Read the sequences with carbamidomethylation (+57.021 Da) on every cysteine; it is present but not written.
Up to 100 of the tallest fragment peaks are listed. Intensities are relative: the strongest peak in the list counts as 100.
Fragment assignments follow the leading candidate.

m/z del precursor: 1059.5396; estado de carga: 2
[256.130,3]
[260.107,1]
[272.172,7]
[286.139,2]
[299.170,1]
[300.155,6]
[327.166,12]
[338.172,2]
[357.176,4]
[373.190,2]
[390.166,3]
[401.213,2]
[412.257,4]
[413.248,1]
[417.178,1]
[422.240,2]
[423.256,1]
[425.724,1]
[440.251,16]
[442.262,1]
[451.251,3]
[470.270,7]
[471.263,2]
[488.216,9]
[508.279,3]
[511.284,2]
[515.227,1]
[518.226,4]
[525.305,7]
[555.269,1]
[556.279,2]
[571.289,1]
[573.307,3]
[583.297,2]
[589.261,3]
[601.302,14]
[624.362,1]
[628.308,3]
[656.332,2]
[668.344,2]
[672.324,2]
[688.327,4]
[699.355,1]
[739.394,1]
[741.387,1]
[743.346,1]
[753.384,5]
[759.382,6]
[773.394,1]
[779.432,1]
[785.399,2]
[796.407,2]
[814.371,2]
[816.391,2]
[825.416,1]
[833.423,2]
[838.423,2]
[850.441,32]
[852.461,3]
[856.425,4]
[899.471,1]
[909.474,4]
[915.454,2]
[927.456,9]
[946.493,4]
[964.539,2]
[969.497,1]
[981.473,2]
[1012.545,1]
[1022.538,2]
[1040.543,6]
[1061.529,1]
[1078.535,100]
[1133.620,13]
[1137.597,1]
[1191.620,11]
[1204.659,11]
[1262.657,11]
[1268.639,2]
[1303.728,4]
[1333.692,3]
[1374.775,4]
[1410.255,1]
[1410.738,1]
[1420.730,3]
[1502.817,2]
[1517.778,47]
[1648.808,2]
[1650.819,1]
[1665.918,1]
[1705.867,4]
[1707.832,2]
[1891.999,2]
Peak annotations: y2 +PR (272.172), y3 +E (401.213), y6 +PSA (656.332), y7 +P (753.384), y8 +P (850.441), y9 +M (981.473), y10 +P (1078.535), y11 +I (1191.620), y12 +A (1262.657), y13 +A (1333.692), y14 +S (1420.730), y15 +P (1517.778), y16 +M (1648.808), b3 +ALD (300.155), b6 +LGM (601.302), b9 +PSA (856.425), b10 +A (927.456), b11 +I (1040.543), b12 +P (1137.597), b13 +M (1268.639), y8-NH3 (833.423), y16-NH3++ (816.391), b6-H2O (583.297), b11-H2O (1022.538), a6 (573.307), a10 (899.471), a11 (1012.545), PSA internal (256.130), DLG internal (286.139), PSAA internal (327.166), DLGM internal (417.178), PSAAI internal (440.251)
Best match: ALDLGMPSAAIPMPPPSAEPR
Chance of being right: 0.99
Precursor error: -0.1 ppm | Matched intensity: 66% | Backbone bonds with an ion: 14 of 20 | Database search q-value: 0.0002 | Precursor neutral mass: 2117.065 Da | Termini: one end was not made by the enzyme | Stretches of unproven order: A1-D3, L4-G5, P16-A18, P20-R21

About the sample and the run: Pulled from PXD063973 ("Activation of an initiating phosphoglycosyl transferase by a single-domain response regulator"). The sample comes from Myxococcus xanthus DK 1622. Recorded for this sample: strain: DK1622 background; material: cells. The proteins had been digested by trypsin. Acquisition details: instrument Orbitrap Exploris 480, fragmentation HCD.